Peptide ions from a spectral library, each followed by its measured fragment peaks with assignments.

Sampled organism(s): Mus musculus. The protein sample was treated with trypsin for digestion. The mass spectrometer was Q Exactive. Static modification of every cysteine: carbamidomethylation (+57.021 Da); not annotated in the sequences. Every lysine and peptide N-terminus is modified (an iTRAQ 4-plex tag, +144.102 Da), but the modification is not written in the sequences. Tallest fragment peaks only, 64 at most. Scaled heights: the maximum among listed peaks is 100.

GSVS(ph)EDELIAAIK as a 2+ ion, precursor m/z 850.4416
[102.055,5] (immonium E); [110.072,17]; [120.081,15]; [129.052,2]; [136.040,11]
[136.076,2]; [141.102,2]; [145.109,19] (tag ion); [145.114,2]; [155.081,4]
[157.133,4]; [169.133,5]; [174.135,10] (a1); [175.119,8]; [179.082,11]
[183.149,4]; [202.130,14] (b1); [207.076,24]; [226.808,2]; [228.182,7]
[239.161,5]; [246.194,4]; [256.166,5] (internal-IAA); [261.168,8] (a2); [270.108,4]
[272.172,5]; [289.162,21] (b2); [291.214,100] (y1); [292.166,13]; [300.119,4]
[320.160,5]; [360.237,14] (a3); [370.220,6] (b3-H2O); [379.090,4]; [384.151,7]
[388.231,16] (b3); [404.299,40] (y2); [405.258,6]; [457.252,15] (b4-H3PO4); [472.229,5]
[475.336,31] (y3); [483.221,2]; [504.328,4]; [546.373,36] (y4); [586.296,10] (b5-H3PO4)
[659.455,10] (y5); [669.309,2]; [701.322,30] (b6-H3PO4); [708.418,13]; [709.413,4]
[772.540,7] (y6); [792.450,5]; [801.453,24] (p-H3PO4++); [806.449,5]; [830.365,36] (b7-H3PO4)
[901.585,8] (y7); [915.451,7]; [925.433,4]; [943.449,38] (b8-H3PO4); [1056.534,11] (b9-H3PO4)
[1127.572,10] (b10-H3PO4); [1190.628,4]; [1198.604,5] (b11-H3PO4); [1457.793,8]
Confidence: 99%

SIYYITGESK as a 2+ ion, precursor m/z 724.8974
[102.055,12] (immonium E); [110.072,21]; [119.049,3]; [120.081,4]; [136.076,21] (immonium Y)
[141.102,3]; [145.109,49] (tag ion); [145.114,11]; [155.082,3]; [163.119,4]
[175.119,19]; [189.087,3] (internal-ES-CO); [201.124,4]; [204.145,19] (a1); [214.130,5]
[215.139,3] (internal-IT); [217.082,3] (internal-ES); [228.182,14]; [232.140,87] (b1); [244.177,3]
[249.160,9] (internal-IY-CO); [277.154,8] (internal-IY); [291.215,49] (y1); [299.139,12] (internal-YY-CO); [299.219,3]
[301.199,3]; [307.115,3]; [317.230,21] (a2); [327.134,14] (internal-YY); [327.214,5] (b2-H2O)
[338.183,8]; [344.181,4]; [344.242,4]; [345.226,64] (b2); [348.237,28]
[360.237,3] (y2-H2O); [364.186,12]; [378.247,100] (y2); [379.699,3]; [440.216,3] (internal-IYY)
[477.278,3]; [480.295,39] (a3); [489.277,7] (y3-H2O); [507.290,9] (y3); [508.289,65] (b3)
[525.314,3]; [564.312,69] (y4); [589.364,4]; [616.319,4]; [643.354,20] (a4)
[647.350,4] (y5-H2O); [648.362,3]; [665.359,76] (y5); [671.353,27] (b4); [687.342,3]
[760.436,3] (y6-H2O); [778.445,34] (y6); [941.508,20] (y7); [986.559,4]; [1104.574,13] (y8)
[1133.632,3]; [1303.683,4]; [1304.683,4]; [1305.678,8]
Confidence: 99%

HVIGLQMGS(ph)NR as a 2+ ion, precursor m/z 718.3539
[101.088,8]; [101.108,8]; [104.112,28]; [110.072,39] (immonium H); [111.117,6]
[112.087,10] (immonium R-NH3); [129.102,10]; [145.109,53] (tag ion); [145.114,13]; [158.093,8] (y1-NH3)
[175.119,51] (y1); [179.065,62]; [181.069,27]; [182.072,30]; [209.140,7]
[216.445,6]; [234.732,6]; [239.162,20]; [254.173,7] (a1); [256.129,6]
[272.136,22] (y2-NH3); [282.168,60] (b1); [289.162,30] (y2); [291.215,10]; [299.172,7] (internal-GLQ)
[329.262,7]; [341.158,8]; [381.236,45] (b2); [388.268,9]; [398.179,7]
[415.206,22] (y4-H3PO4); [546.247,20] (y5-H3PO4); [551.344,24] (b4); [608.732,7]; [657.277,8]
[669.366,8] (p-H3PO4++); [827.384,7]; [844.411,80] (y8-H3PO4); [862.422,8]; [957.495,91] (y9-H3PO4)
[1056.563,87] (y10-H3PO4); [1074.573,8]; [1175.600,7]; [1176.600,10]; [1193.621,100]
[1211.630,7]
Confidence: 99%